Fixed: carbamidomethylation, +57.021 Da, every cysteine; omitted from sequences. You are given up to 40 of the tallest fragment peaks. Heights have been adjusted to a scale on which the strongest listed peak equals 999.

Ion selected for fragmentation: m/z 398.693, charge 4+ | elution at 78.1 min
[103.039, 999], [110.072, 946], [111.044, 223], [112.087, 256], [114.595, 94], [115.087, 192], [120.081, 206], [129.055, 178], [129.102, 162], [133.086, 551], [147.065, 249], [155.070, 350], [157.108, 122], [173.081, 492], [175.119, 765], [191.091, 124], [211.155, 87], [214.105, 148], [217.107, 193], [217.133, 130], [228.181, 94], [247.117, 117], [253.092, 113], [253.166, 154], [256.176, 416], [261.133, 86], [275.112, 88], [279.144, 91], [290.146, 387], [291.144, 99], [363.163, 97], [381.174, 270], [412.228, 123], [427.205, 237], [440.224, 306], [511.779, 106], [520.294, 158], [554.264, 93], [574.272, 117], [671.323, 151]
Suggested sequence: RVS[+79.9663]DNLRPFHDR (firm)
Matched intensity: 46%
Protein: Dedicator of cytokinesis protein 2 (DOCK2, Q92608)
Position in protein: 1590-1601
Species: Homo sapiens
Assignments:
immonium H: 110.072
immonium R-NH3: 112.087
b2-NH3++: 120.081
y1-H2O: 157.108
y1: 175.119
y3++: 214.105
a2: 228.181
int. HD: 253.092
b2: 256.176
y2: 290.146
b7-H3PO4++: 412.228
y3: 427.205
b4-H3PO4: 440.224
b5-H3PO4: 554.264
y4: 574.272
y5: 671.323

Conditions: Taxonomy: Homo sapiens. Sample details: health: multiple myeloma; strain: MM.1S; extract: phosphopeptide enrichment (Fe3+-IMAC). The proteins had been digested by trypsin. MS/MS on Q Exactive Plus, fragmentation by HCD.